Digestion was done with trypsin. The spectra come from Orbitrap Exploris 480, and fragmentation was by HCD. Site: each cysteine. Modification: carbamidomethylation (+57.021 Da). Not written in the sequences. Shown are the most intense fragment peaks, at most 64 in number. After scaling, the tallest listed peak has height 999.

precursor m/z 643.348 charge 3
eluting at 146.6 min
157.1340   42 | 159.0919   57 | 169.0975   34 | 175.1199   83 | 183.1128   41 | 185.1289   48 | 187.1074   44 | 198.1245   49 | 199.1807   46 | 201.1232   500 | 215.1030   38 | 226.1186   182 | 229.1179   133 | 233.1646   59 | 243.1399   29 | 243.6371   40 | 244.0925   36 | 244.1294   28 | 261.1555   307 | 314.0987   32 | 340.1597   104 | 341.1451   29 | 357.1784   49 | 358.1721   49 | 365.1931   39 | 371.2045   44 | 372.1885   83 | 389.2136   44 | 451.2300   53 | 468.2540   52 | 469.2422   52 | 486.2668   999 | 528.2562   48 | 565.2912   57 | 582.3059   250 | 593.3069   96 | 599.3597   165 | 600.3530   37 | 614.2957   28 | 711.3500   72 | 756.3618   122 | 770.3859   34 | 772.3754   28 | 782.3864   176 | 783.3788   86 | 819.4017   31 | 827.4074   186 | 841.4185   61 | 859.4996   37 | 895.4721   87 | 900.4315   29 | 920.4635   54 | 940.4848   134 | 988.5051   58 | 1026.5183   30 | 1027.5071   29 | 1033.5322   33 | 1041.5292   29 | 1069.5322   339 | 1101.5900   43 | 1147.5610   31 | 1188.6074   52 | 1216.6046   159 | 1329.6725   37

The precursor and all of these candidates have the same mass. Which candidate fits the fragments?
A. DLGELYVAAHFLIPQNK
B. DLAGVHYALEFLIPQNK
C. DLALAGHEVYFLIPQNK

B, namely DLAGVHYALEFLIPQNK.

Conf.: very strong, 99%
Fragment matches:
- y4, 486.2668
- a2, 201.1232
- b10, 1069.5322
- y2, 261.1555
- b8, 827.4074
- internal-PQ, 226.1186
- y5, 599.3597
- b11, 1216.6046
- b9, 940.4848
- b2, 229.1179
- b7, 756.3618
- internal-PQN, 340.1597
- b6, 593.3069
- y3-NH3, 372.1885
- y4-NH3, 469.2422
- y4-H2O, 468.2540
- a11, 1188.6074
- b4, 357.1784
- internal-PQ-CO, 198.1245
- internal-LA, 185.1289
- y3-H2O, 371.2045
- y3, 389.2136
- internal-LA-CO, 157.1340
- y4^2, 243.6371
- internal-AGVH, 365.1931
- y7, 859.4996
- b12, 1329.6725
- a10, 1041.5292
- y2-NH3, 244.1294
Looks chimeric with: VDESLLDQMLAEPYFR, charge 3, m/z 642.65; its peaks: y1 175.1199, b2 215.1030, y4 582.3059, y5 711.3500, b7 772.3754, y6 782.3864, y7 895.4721, b8 900.4315